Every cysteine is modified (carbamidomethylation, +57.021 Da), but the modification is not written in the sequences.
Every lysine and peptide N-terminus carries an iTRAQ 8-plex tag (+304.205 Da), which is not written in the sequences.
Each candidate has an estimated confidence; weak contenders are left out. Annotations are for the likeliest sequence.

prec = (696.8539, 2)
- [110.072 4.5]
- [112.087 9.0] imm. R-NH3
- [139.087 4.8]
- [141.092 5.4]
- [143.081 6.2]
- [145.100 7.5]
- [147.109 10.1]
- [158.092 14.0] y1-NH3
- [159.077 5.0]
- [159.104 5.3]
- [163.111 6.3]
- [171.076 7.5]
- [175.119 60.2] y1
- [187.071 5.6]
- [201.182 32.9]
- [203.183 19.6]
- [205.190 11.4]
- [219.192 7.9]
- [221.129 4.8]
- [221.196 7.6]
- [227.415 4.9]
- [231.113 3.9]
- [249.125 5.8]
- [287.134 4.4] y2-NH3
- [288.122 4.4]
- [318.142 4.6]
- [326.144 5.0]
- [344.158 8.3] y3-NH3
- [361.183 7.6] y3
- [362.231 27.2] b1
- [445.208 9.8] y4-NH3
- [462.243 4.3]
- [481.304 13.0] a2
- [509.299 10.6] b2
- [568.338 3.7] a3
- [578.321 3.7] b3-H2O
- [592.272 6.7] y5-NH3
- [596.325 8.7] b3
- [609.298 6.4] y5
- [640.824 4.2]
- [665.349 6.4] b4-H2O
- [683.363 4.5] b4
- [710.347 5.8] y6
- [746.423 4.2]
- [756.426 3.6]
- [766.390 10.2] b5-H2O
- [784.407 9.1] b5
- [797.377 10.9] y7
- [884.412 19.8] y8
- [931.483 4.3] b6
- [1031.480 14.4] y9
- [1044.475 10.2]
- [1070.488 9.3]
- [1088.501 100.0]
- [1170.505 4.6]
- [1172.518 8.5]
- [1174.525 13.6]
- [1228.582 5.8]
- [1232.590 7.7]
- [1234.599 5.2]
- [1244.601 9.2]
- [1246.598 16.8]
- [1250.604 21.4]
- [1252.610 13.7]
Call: GFSSTFTGER, 0.99
PTMs: only the fixed ones
Molecular formula: C54[13C]7H93N16[15N]O20
Error: -4.0 ppm
Bonds covered: 8 of 9

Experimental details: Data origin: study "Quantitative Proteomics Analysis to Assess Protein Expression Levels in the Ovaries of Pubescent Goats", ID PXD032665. Species sampled: Capra hircus. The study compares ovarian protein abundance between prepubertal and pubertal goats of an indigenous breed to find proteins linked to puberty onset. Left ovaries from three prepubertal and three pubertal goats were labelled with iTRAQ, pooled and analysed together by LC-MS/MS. Experimental condition: strain: Anhui white goat; material: ovary; itraq mix: prepubertal and pubertal ovaries. Proteolytic enzyme: trypsin. These spectra were measured on Q Exactive HF.